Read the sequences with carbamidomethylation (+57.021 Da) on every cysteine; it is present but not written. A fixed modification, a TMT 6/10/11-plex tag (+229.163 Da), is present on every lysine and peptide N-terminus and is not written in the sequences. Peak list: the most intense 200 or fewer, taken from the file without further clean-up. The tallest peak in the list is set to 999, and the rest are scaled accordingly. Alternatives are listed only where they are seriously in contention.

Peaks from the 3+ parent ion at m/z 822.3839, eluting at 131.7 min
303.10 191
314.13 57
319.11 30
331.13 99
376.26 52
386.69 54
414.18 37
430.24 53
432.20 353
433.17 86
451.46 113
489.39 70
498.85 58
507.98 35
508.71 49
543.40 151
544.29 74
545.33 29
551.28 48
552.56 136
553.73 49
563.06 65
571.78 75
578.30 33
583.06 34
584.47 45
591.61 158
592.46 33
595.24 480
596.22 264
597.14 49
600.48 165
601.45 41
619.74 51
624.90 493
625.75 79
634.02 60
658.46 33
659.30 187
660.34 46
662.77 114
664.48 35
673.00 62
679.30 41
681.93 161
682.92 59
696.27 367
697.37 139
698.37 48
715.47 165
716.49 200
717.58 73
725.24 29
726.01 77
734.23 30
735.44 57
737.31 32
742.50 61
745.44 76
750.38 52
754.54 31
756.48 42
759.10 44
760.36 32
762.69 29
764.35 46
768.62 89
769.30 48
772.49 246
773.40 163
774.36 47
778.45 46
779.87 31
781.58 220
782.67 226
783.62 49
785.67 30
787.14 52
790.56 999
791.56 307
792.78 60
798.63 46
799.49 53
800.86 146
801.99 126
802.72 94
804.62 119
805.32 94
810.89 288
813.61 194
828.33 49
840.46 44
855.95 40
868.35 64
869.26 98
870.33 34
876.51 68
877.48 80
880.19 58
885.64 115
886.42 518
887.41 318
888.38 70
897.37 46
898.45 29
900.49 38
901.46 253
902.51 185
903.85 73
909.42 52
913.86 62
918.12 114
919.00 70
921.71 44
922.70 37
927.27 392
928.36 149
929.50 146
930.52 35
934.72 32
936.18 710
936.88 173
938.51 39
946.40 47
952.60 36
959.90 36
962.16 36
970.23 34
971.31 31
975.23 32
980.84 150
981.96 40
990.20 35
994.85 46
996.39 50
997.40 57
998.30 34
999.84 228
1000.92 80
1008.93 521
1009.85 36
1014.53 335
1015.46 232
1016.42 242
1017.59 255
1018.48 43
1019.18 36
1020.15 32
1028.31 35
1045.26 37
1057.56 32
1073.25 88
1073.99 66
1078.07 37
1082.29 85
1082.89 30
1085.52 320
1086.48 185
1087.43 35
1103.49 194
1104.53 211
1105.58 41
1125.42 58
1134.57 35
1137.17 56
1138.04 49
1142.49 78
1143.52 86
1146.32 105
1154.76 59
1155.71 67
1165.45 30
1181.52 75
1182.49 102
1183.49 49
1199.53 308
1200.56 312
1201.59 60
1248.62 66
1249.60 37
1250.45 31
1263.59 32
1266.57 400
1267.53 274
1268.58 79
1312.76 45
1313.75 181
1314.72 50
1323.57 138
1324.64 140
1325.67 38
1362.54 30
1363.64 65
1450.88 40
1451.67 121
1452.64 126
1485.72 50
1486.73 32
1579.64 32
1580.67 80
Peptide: TVNDLEDSYGQQW[+3.9949]TYEQR
Certainty: probable, 90%
PTMs: oxidation to kynurenine on W13
Matched intensity: 48%
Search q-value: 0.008
Neutral mass: 2464.130 Da
Annotated peaks: [(303.10, "y2"), (331.13, "b1"), (414.18, "y3-H2O"), (430.24, "b2"), (432.20, "y3"), (433.17, "y3+i"), (595.24, "y4"), (600.48, "y9^2"), (624.90, "b9-H2O^2"), (659.30, "b4"), (660.34, "b4+i"), (662.77, "b10^2"), (681.93, "y10^2"), (696.27, "y5"), (697.37, "y5+i"), (716.49, "y11-H2O^2"), (772.49, "b5"), (781.58, "b12-H2O^2"), (782.67, "y12^2"), (790.56, "b12^2"), (868.35, "y6-H2O"), (885.64, "b13^2"), (886.42, "y6"), (887.41, "y6+i"), (901.46, "b6"), (902.51, "b6+i"), (936.18, "b14^2"), (996.39, "y7-H2O"), (1014.53, "y7"), (1015.46, "y7+i"), (1016.42, "b7"), (1017.59, "b15^2"), (1082.29, "b16^2"), (1085.52, "b8-H2O"), (1103.49, "b8"), (1142.49, "y8"), (1146.32, "b17^2"), (1182.49, "y9-NH3"), (1183.49, "y9-NH3+i"), (1199.53, "y9"), (1266.57, "b9"), (1267.53, "b9+i"), (1323.57, "b10"), (1324.64, "b10+i"), (1362.54, "y10"), (1451.67, "b11"), (1452.64, "b11+i"), (1579.64, "b12")]

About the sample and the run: Taxonomy: Mus musculus. Whole eyes minus lens; reduction, alkylation, ethanol-chloroform precipitation, trypsin digestion, TMT11 labelling, pooled, high-pH reversed-phase fractionation into 12 fractions, SPS-MS3 on Orbitrap Fusion Lumos. Proteolytic enzyme: trypsin. Mass spectrometer Orbitrap Fusion Lumos, fragmentation CID. Fragments were measured at unit resolution, so match them within 0.5 m/z.